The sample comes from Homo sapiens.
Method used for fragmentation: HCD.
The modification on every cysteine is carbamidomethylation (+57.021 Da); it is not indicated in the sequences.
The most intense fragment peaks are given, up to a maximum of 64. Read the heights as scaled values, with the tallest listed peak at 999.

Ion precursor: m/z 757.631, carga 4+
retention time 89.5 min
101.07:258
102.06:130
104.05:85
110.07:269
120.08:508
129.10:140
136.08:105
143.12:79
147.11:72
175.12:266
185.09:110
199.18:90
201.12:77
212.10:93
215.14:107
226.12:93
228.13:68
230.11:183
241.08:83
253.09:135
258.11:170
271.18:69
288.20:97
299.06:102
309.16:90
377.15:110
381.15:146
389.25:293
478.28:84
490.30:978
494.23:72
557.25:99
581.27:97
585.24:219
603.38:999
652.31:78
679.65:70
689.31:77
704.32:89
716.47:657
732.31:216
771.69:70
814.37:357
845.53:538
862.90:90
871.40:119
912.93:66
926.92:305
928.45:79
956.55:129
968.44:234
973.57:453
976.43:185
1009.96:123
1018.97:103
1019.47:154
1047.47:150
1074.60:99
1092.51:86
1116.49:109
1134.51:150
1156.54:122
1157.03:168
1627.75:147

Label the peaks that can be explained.
y1: 175.12
y2: 288.20
y3: 389.25
y4: 490.30
y5: 603.38
y6: 716.47
y8: 973.57
b3: 377.15
b5: 585.24
b6: 732.31
b8: 976.43
b9: 1047.47
b10: 1134.51
b15: 1627.75
b15++: 814.37
b16++: 862.90
b17++: 926.92
y2-NH3: 271.18
y8-H2O++: 478.28
b10-H2O: 1116.49
b18-H2O++: 968.44
b19-H2O++: 1018.97
b19-NH3++: 1019.47
a5: 557.25
a6: 704.32
int(SL): 201.12
int(QT-H2O): 212.10
int(LT): 215.14
int(PQ): 226.12
int(QT): 230.11
int(HD): 253.09
int(QE): 258.11
int(GAHD): 381.15
immonium Q: 101.07
immonium E: 102.06
immonium M: 104.05
immonium H: 110.07
immonium F: 120.08

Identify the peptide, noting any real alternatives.
FNDAHFLMASLGAHDPQTTQELLTTLR (99%)

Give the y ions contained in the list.
y1, y2, y3, y4, y5, y6 and y8.

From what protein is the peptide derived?
Tetratricopeptide repeat protein 38 (TTC38, Q5R3I4), residues 331 to 357.

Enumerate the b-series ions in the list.
b3, b5, b6, b8, b9, b10, b15, b16 and b17.

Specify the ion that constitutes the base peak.
The peak at m/z 603.38 is the ion y5, which here means the last 5 residues (LTTLR), charge 1+.